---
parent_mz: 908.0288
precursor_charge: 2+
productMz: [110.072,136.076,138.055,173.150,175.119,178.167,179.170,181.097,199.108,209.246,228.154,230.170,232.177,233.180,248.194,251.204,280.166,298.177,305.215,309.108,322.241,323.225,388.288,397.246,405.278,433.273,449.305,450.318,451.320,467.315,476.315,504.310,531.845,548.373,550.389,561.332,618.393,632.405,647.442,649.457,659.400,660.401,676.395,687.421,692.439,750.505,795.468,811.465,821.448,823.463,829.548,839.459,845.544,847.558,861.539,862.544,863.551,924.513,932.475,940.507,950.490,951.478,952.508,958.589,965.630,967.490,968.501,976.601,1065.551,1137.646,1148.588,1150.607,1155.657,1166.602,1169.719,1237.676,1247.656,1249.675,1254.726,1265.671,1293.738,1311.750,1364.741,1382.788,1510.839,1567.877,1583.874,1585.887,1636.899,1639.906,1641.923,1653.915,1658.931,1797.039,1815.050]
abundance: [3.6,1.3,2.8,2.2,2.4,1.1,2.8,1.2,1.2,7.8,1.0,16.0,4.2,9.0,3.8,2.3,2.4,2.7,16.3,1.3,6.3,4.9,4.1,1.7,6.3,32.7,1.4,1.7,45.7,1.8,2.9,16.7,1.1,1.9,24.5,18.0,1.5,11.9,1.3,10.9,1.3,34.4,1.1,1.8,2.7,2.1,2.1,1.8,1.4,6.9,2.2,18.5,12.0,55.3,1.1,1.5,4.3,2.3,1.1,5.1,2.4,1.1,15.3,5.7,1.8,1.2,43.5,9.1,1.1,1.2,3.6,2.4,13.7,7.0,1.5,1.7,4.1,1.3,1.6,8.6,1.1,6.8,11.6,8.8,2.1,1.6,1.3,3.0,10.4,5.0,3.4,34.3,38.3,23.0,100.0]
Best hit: no reliable match
Observed mass: 1814.043 Da

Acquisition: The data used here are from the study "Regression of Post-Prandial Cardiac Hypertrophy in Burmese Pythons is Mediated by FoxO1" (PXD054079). Material from Python bivittatus was analysed. Ventricle lysed in SDS buffer, reduced/alkylated, SP3 digestion with Lys-C/trypsin, TMTpro 16-plex labelling, high-pH reversed-phase fractionation into 12 fractions, nano C18 LC on Q Exactive HF-X, HCD MS2 data-dependent top-15. Conditions of this sample: material: heart ventricle tissue; mixed: pooled feeding timepoints (TMT multiplex). The digesting enzyme was trypsin. Which instrument? Q Exactive HF-X. Peaks come from MaxQuant's processed lists, in which most multiply charged fragments are given as 1+.